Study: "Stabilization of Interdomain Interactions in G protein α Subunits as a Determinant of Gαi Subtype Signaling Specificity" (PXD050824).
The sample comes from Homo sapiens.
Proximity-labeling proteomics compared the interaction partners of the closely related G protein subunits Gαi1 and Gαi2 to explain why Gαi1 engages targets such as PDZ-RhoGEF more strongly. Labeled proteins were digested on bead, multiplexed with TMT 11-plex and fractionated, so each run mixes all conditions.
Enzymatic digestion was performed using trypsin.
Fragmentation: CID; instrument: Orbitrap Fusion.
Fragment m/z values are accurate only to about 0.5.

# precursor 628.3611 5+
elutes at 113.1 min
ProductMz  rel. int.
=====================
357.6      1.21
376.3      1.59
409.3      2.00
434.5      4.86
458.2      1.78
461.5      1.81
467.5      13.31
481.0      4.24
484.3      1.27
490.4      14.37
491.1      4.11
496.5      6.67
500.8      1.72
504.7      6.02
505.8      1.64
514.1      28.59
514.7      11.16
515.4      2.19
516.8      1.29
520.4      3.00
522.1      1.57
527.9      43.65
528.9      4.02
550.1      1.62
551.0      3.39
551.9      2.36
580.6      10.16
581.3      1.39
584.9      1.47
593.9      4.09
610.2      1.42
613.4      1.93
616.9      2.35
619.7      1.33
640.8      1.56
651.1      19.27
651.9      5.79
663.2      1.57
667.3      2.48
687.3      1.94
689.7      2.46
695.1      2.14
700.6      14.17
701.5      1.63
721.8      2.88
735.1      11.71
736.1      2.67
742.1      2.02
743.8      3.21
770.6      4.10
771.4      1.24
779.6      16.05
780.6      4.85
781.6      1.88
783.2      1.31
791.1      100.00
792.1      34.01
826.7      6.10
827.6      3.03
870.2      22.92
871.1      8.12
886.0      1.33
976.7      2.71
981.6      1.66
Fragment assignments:
| m/z | ion |
|---|---|
| 791.1 | y13++ |
| 527.9 | y13+++ |
| 826.7 | y14++ +A |
| 870.2 | y15++ +S |
| 580.6 | y15+++ |
| 593.9 | b8++ |
| 651.1 | b10++ +GG |
| 779.6 | b13++ +VSA |
| 735.1 | b12-H2O++ |
| 700.6 | b2 or b11++ |
Putative IDs:
1. (tmt)-IK(tmt)GGADVSGGVSAPDISLGEGHLSVK(tmt) (prob. 0.99)
Modifications: a TMT 6/10/11-plex tag on the N-terminus, a TMT 6/10/11-plex tag on K2 and a TMT 6/10/11-plex tag on K26
Explained intensity: 52%
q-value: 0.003
From protein: Neuroblast differentiation-associated protein AHNAK (AHNAK, Q09666)
Protein's organism: Homo sapiens
Measured neutral mass: 3136.769 Da
Order not shown by the fragments: I1-S8, P14-K26